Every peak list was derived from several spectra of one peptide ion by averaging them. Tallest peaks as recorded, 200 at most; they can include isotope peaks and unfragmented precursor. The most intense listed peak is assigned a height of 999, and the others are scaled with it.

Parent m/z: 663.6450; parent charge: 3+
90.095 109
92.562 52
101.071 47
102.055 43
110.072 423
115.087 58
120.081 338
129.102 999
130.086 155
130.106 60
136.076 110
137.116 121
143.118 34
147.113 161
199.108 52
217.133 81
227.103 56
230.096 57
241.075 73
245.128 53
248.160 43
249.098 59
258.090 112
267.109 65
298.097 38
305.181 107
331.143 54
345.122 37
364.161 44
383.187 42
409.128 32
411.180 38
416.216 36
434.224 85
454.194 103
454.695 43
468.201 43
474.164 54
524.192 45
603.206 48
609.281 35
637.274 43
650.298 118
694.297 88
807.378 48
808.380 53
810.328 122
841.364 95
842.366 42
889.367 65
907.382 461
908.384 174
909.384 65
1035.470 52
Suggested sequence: FPEHCGIGIKPC[Carbamidomethyl]SEEGTK - 0.99
Mods: carbamidomethylation on C12
Formula: C85H133N23O28S2
Calculated mass: 1987.9132 Da
From protein: Isocitrate dehydrogenase [NADP] (icd, P08200)
Protein's organism: Escherichia coli
What each peak is: 102.055 E immonium | 110.072 H immonium | 120.081 F immonium | 129.102 y1-H2O | 130.086 y1-NH3 | 130.106 y1-H2O+i | 147.113 y1 | 199.108 internal PE-CO | 217.133 a2 | 227.103 internal PE | 230.096 internal PC[Carbamidomethyl]-CO | 241.075 internal HC | 245.128 b2 | 248.160 y2 | 249.098 internal EH-H2O | 258.090 internal PC[Carbamidomethyl] | 267.109 internal EH | 298.097 internal HCG | 305.181 y3 | 331.143 internal CGIG | 345.122 internal PC[Carbamidomethyl]S | 364.161 internal PEH | 411.180 internal HCGI | 416.216 y4-H2O | 434.224 y4 | 454.194 y8²⁺ | 454.695 y8²⁺+i | 474.164 internal PC[Carbamidomethyl]SE | 524.192 internal PEHCG | 603.206 internal PC[Carbamidomethyl]SEE | 637.274 internal PEHCGI | 650.298 y6 | 808.380 y15²⁺ | 810.328 y7 | 841.364 b8 | 842.366 b8+i | 889.367 y8-H2O | 907.382 y8 | 908.384 y8+i | 909.384 y8+2i | 1035.470 y9

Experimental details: This one is from Escherichia coli. Precursor fragmentation: HCD.